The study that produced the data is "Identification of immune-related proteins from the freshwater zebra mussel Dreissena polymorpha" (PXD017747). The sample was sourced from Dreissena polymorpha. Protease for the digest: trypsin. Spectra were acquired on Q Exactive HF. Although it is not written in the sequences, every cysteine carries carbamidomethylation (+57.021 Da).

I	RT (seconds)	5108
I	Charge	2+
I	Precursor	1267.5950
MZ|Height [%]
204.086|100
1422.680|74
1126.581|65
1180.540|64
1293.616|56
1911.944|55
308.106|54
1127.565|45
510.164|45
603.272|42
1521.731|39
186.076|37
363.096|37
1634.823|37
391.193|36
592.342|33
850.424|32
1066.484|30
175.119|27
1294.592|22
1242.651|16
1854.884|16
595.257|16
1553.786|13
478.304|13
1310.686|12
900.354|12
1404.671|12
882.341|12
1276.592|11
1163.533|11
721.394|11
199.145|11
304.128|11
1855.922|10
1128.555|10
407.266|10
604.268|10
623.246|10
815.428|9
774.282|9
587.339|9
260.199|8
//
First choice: FCSDIGGYLVEINSEEENAFIK
Assignment confidence: firm
Modified residues: only the fixed ones
Chemical formula: C112H168N26O39S
Monoisotopic mass: 2533.1683 Da
Intensity explained: 59%
Backbone bonds with an ion: 15 of 21
Protein match: C-type lectin domain-containing protein (DPMN_100975, A0A9D4LGP6)
Residues the ladder does not order: F1-C2, S3-D4, G7-Y8, N13-E15, I21-K22
Identified fragments: 260.199 y2 | 308.106 b2 | 363.096 int(CSD) | 391.193 int(IGGY) | 407.266 y3 | 478.304 y4 | 510.164 b4 | 592.342 y5 | 595.257 a5 | 623.246 b5 | 721.394 y6 | 850.424 y7 | 882.341 b8-H2O | 900.354 b8 | 1163.533 y10-NH3 | 1180.540 y10 | 1276.592 y11-NH3 | 1293.616 y11 | 1404.671 y12-H2O | 1422.680 y12 | 1521.731 y13 | 1634.823 y14 | 1854.884 y16 | 1911.944 y17